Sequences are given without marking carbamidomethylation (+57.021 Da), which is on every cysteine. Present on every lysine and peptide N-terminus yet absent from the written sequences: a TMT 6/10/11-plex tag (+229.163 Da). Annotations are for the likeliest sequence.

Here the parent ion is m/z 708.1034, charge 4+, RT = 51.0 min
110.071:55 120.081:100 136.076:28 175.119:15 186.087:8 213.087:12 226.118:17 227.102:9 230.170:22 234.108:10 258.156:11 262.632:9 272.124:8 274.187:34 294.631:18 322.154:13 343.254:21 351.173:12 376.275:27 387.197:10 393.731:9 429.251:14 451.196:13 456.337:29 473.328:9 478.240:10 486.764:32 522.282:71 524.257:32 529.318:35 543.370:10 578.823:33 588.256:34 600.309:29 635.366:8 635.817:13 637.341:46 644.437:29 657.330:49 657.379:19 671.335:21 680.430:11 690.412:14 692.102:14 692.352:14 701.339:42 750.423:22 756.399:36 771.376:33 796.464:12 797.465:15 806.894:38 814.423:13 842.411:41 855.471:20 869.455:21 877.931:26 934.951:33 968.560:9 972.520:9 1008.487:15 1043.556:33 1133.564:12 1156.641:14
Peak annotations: 110.071 imm H; 120.081 imm F; 136.076 imm Y; 175.119 y1; 186.087 int. AN; 213.087 int. PD; 226.118 int. QP; 230.170 cleaved tag; 258.156 y2-CH4SO; 262.632 y4-CH4SO²⁺; 272.124 int. AAE; 294.631 y4²⁺; 322.154 y2; 351.173 y5²⁺; 387.197 y3-CH4SO; 451.196 y3; 524.257 y4-CH4SO; 529.318 b3; 588.256 y4; 635.817 b9²⁺; 637.341 y5-CH4SO; 657.379 b4; 671.335 b10²⁺; 692.102 parent-CH4SO⁴⁺; 692.352 parent-CH4SO⁴⁺ isotope; 701.339 y5; 750.423 y6-CH4SO; 771.376 b12²⁺; 806.894 b13²⁺; 814.423 y6; 842.411 b14²⁺; 869.455 b6; 877.931 b15²⁺; 934.951 b16²⁺; 1008.487 b17²⁺; 1133.564 b8
Top candidate: ALDQPDYTHAAEAAANFILHEM(+15.99)R - 98%
PTMs: oxidation on M22 | Intensity explained: 59% | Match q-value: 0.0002 | Measured neutral mass: 2828.384 Da | Order not shown by the fragments: A1-D3, P5-D6, Y7-T8, A11-E12

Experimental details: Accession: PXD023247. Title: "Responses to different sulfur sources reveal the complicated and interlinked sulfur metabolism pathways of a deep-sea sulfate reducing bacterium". Sample source (organism): Oceanidesulfovibrio marinus. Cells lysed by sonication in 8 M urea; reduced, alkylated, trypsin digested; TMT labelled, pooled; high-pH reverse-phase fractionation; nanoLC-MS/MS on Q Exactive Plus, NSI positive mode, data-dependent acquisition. Sample conditions: run type: fraction series; strain: CS1; material: cells. Digestion: trypsin. Fragmentation by HCD; spectra measured on Q Exactive Plus.